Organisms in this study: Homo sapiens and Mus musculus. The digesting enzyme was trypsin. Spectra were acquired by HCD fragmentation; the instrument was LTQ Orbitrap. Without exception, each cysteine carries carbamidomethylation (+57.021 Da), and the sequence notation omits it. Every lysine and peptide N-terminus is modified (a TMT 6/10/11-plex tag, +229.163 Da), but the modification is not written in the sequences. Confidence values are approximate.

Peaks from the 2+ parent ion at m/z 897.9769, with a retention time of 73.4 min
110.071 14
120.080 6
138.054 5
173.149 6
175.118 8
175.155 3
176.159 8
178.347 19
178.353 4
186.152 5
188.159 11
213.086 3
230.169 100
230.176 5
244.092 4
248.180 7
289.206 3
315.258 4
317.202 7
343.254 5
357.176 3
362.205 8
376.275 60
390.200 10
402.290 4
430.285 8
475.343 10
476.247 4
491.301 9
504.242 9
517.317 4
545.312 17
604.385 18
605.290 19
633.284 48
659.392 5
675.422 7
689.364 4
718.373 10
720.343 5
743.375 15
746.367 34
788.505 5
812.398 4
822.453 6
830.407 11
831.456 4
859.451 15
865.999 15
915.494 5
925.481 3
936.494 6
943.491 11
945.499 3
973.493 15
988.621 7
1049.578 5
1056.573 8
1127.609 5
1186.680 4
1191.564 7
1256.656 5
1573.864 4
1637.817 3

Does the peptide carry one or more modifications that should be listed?
Yes. To report: dioxidation on W7.

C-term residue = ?
Residue: lysine (K).

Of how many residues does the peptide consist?
10 amino acid residues.

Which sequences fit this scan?
CNEIINW[Dioxidation]LDK
P(correct): 0.90
Alternative assignments: -

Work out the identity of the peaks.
[(230.169, "intact tag"), (376.275, "y1"), (633.284, "b3"), (746.367, "b4"), (605.290, "a3"), (604.385, "y3"), (973.493, "b6"), (859.451, "b5"), (718.373, "a4"), (390.200, "b1"), (491.301, "y2"), (504.242, "b2"), (362.205, "a1"), (1191.564, "b7"), (936.494, "y5"), (822.453, "y4"), (1049.578, "y6"), (831.456, "a5"), (476.247, "a2"), (945.499, "a6"), (357.176, "internal-NEI")]